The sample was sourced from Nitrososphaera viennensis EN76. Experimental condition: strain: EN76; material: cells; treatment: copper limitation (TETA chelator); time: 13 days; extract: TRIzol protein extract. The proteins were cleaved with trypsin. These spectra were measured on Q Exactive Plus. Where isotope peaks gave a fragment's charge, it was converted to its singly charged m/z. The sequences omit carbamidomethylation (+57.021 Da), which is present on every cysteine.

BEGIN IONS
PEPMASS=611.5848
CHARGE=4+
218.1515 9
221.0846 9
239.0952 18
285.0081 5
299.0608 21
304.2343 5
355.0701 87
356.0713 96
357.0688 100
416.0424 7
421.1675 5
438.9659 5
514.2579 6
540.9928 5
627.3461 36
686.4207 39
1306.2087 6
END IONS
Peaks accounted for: 218.15 = y2 +AK; 686.42 = y7; 514.26 = b4; 627.35 = b5 +L
Putative peptide: REDLLHGGAHKTNNTLGQGLLAK
Est. probability: 60%